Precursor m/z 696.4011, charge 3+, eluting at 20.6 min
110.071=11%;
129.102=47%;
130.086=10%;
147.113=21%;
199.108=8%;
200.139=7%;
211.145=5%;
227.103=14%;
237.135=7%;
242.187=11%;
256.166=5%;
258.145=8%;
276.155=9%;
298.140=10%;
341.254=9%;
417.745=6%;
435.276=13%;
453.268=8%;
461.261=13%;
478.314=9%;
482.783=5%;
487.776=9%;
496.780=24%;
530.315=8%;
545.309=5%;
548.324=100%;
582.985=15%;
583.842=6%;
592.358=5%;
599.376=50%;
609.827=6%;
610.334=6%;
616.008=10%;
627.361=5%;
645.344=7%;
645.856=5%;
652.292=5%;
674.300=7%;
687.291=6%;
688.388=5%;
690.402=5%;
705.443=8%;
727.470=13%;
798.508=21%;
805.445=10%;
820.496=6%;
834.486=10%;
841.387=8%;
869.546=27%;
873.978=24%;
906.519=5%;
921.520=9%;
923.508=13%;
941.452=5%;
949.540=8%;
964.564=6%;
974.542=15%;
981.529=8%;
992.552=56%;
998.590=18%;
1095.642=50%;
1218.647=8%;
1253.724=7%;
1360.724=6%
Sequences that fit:
- LKVHNIESAPEAAKPLLEK (prob. 0.99)
Calculated mass: 2086.1786 Da
Error: +1.4 ppm
Explained intensity: 90%
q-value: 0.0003
Protein: Carboxymuconolactone decarboxylase (Celly_0373, F0RI82)
Position in protein: 4-22
Precursor neutral mass: 2086.181 Da
Peptide ends: one end was not made by the enzyme
Ion assignments:
110.071=11% imm H;
129.102=47% y(1)-H2O;
130.086=10% y(1)-NH3;
147.113=21% y(1);
199.108=8% internal PE-CO;
200.139=7% internal AK;
211.145=5% internal PL;
227.103=14% internal PE;
237.135=7% internal VH;
242.187=11% b(2);
256.166=5% none;
258.145=8% y(2)-H2O;
276.155=9% y(2);
298.140=10% internal APE;
341.254=9% b(3);
417.745=6% b(7)++;
435.276=13% y(8)++;
453.268=8% internal PLLE;
461.261=13% b(8)++;
478.314=9% b(4);
482.783=5% none;
487.776=9% b(9)-H2O++;
496.780=24% b(9)++;
530.315=8% none;
545.309=5% b(10)++;
548.324=100% y(10)++;
582.985=15% y(16)+++;
583.842=6% y(11)++;
592.358=5% b(5);
599.376=50% y(5);
609.827=6% b(11)++;
610.334=6% b(11)++ 13C;
616.008=10% y(17)+++;
627.361=5% y(12)++;
645.344=7% b(12)++;
645.856=5% none;
652.292=5% none;
674.300=7% none;
687.291=6% none;
688.388=5% none;
690.402=5% prec-H2O+++;
705.443=8% b(6);
727.470=13% y(6);
798.508=21% y(7);
805.445=10% y(15)++;
820.496=6% none;
834.486=10% b(7);
841.387=8% none;
869.546=27% y(8);
873.978=24% y(16)++;
906.519=5% b(17)++;
921.520=9% b(8);
923.508=13% y(17)++;
941.452=5% none;
949.540=8% none;
964.564=6% a(9);
974.542=15% b(9)-H2O;
981.529=8% none;
992.552=56% b(9);
998.590=18% y(9);
1095.642=50% y(10);
1218.647=8% b(11);
1253.724=7% none;
1360.724=6% b(13)

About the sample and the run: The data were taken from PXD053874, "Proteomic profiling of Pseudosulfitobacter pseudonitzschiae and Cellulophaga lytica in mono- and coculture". Organisms in this study: Cellulophaga lytica and Pseudosulfitobacter pseudonitzschiae. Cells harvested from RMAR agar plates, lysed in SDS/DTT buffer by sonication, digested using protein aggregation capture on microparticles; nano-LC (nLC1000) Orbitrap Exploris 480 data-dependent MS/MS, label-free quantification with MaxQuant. Recorded for this sample: material: cells from agar colonies; medium: RMAR agar (1.2% agar). Protease used: trypsin. MS/MS on Orbitrap Exploris 480, fragmentation by HCD.